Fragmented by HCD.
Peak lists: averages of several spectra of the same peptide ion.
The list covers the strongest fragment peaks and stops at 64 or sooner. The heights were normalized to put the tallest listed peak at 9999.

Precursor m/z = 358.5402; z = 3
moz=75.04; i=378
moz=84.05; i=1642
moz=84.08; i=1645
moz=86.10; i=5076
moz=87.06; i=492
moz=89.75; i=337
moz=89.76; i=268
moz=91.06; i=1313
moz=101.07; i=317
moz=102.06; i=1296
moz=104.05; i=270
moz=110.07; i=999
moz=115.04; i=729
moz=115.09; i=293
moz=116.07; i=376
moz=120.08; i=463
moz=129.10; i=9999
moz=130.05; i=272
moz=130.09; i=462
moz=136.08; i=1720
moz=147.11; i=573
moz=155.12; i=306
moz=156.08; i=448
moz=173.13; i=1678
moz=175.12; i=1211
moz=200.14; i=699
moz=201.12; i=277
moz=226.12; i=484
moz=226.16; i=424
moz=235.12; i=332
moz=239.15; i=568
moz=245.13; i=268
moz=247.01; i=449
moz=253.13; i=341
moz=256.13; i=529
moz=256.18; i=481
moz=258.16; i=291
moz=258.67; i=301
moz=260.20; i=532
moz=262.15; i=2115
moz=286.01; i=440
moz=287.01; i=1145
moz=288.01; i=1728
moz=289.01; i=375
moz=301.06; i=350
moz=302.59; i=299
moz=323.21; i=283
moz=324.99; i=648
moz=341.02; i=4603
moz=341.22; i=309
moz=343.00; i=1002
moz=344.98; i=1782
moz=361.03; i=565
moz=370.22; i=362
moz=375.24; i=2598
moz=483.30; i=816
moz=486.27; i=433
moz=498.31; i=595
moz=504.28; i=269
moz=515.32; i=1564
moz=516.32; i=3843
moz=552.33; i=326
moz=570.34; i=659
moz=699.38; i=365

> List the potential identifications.
1) VRLNSEISR | 0.99

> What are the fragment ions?
175.12,y1 +R
262.15,y2 +S
375.24,y3 +I
504.28,y4 +E
256.18,b2 +VR
483.30,b4 +LN
570.34,b5 +S
699.38,b6 +E
245.13,y2-17
486.27,y4-18
239.15,b2-17
120.08,b2-17^2+
552.33,b5-18
84.05,immonium E-18
86.10,immonium L/I
87.06,immonium N
102.06,immonium E

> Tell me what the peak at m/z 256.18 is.
The ion at m/z 256.18 is b2, corresponding to the first 2 residues (VR), charge 1+.